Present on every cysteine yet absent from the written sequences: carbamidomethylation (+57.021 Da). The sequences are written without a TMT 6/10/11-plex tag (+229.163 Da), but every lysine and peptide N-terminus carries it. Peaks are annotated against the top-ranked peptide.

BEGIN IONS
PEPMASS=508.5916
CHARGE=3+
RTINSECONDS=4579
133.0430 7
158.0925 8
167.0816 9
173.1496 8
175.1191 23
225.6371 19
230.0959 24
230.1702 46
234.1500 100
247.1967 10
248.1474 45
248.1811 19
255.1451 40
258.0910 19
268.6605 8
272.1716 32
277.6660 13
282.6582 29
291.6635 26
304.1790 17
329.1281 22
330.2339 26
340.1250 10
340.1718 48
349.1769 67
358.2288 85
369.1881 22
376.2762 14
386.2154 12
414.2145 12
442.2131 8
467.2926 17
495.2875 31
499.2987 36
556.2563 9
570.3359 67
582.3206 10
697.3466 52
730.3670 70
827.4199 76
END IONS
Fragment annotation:
- 175.1191: y1 +R
- 272.1716: y2 +P
- 386.2154: y3 +N
- 499.2987: y4 +L
- 570.3359: y5 +A
- 730.3670: y6 +C
- 827.4199: y7 +P
- 414.2145: y7 2+
- 358.2288: b1 +Q
- 495.2875: b2 +H
- 248.1474: b2 2+
- 582.3206: b3 +S
- 291.6635: b3 2+
- 697.3466: b4 +D
- 349.1769: b4 2+
- 158.0925: y1-NH3
- 255.1451: y2-NH3
- 369.1881: y3-NH3
- 282.6582: b3-H2O 2+
- 340.1718: b4-H2O 2+
- 330.2339: a1
- 467.2926: a2
- 230.0959: internal-PC-CO
- 258.0910: internal-PC
- 329.1281: internal-PCA
- 340.1250: internal-HSD
- 442.2131: internal-PCAL
- 556.2563: internal-PCALN
- 133.0430: immonium C(cam)
- 230.1702: cleaved tag
Best hit: QHSDPCALNPR, 0.99
Molecular formula: C60[13C]4H103N20[15N]O20S
Theoretical neutral mass: 1522.7514 Da
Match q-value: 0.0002
Protein: von Willebrand factor (VWF, P04275)
Residues: 565-575
Organism: Homo sapiens
Precursor neutral mass: 1522.753 Da
Stretches of unproven order: none

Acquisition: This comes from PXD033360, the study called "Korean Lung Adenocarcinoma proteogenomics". Organism: Homo sapiens. Sample details: material: lung tissue; clinical group: never-smoker lung adenocarcinoma without EGFR or ALK alteration; extract: tryptic peptides, high-pH reversed-phase fraction, global proteome; fraction: 19. Proteins were cut into peptides with trypsin. Instrument: Q Exactive (fragmentation by HCD).